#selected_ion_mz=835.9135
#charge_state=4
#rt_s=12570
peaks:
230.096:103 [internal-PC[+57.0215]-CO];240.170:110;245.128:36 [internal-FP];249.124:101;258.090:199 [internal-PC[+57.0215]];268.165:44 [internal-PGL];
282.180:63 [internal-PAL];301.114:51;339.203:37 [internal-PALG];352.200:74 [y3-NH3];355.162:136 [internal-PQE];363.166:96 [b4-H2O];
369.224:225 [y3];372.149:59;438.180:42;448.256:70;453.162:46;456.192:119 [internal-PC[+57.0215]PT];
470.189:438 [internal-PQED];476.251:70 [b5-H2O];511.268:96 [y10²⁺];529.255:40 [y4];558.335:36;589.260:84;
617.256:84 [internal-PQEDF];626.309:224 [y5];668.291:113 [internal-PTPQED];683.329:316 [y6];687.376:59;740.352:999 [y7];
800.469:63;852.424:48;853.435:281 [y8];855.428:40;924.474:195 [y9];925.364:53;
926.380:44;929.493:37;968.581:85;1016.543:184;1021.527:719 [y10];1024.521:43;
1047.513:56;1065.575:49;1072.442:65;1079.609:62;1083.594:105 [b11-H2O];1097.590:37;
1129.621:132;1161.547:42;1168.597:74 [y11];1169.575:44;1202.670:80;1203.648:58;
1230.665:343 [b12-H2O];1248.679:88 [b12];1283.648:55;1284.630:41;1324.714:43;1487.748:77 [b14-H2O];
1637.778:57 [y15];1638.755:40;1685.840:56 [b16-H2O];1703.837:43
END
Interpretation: EPPGLPRPLGSFPC[+57.0215]PTPQEDFPALGGPC[+57.0215]PPR
How sure: 90%
Mods: carbamidomethylation on C14 and carbamidomethylation on C28
Precursor mass error: +2.4 ppm
Intensity explained: 72%
Bonds covered: 11 of 30
Species: Homo sapiens

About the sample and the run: The analysed material came from Homo sapiens. Sample conditions: material: cell line; strain: OVCAR3. Digestion was done with trypsin. The spectra were recorded with HCD fragmentation.